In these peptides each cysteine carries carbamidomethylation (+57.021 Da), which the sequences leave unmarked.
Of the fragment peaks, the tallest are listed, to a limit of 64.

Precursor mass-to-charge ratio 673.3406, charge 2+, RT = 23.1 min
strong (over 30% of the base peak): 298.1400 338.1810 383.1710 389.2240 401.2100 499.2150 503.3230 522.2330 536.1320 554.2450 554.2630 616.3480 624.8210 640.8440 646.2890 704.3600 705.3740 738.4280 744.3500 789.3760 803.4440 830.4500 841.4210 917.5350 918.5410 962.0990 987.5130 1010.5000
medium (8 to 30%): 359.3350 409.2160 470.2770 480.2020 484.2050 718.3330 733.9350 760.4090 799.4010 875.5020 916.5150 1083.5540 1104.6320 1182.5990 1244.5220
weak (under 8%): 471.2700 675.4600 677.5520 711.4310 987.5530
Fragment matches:
* 470.2770 = y_4
* 704.3600 = y_6
* 803.4440 = y_7
* 916.5150 = y_8
* 789.3760 = b_7
Peptide matches:
1) ADQDLVFSPTPR (0.90)
Modified residues: none
Chemical formula: C59H92N16O20
Theoretical neutral mass: 1344.6674 Da
Precursor mass error: -0.5 ppm
Matched intensity: 12%
Cleavages seen: 5 of 11
Precursor neutral mass: 1344.667 Da
Residues the ladder does not order: A1-D4, P9-R12

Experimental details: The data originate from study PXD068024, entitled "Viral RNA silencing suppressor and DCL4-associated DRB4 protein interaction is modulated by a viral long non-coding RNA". Sample: Nicotiana benthamiana. Sample details: material: leaf; treatment: TurboID-EYFP-p14 (bait); extract: streptavidin enrichment of biotinylated proteins; dose: 200 µM biotin; time: 40 h post-infiltration plus 6 h biotin; method: timsTOF Pro 2, DDA. Digestion of the proteins employed trypsin.